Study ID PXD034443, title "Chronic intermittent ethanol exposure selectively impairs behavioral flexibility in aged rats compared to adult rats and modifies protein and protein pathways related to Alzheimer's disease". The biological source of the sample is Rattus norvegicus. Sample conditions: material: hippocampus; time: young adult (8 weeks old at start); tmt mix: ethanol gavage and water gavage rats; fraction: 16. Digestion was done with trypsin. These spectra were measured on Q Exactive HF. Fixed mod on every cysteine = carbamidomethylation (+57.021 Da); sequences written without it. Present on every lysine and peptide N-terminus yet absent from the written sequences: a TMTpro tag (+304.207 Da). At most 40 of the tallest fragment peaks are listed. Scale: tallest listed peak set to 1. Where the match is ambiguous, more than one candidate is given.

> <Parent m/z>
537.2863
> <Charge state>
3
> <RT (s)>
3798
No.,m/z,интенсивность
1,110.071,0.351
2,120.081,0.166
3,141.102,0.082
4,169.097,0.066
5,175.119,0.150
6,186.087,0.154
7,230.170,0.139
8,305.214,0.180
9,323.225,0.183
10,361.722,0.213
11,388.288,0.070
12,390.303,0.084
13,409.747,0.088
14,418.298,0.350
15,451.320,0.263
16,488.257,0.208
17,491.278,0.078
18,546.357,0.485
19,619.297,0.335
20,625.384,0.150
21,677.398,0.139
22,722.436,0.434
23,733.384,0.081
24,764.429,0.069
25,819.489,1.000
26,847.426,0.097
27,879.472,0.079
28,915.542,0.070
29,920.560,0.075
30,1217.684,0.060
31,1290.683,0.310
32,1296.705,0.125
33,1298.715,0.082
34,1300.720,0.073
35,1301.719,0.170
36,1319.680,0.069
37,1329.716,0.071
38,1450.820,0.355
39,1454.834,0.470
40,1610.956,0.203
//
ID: IQMSNLMNQAR [very strong, 99%]
Modified residues: only the fixed ones | Calculated mass: 1608.8401 Da | Matched intensity: 26% | Protein: V-type proton ATPase subunit E 1 (Atp6v1e1, Q6PCU2) | Position in protein: 70-80 | Protein's organism: Rattus norvegicus | Residues the ladder does not order: N5-L6, N8-A10
Matched peaks:
  175.12 y1
  305.21 whole tag
  390.30 a1
  418.30 b1
  488.26 y4
  546.36 b2
  619.30 y5
  677.40 b3
  764.43 b4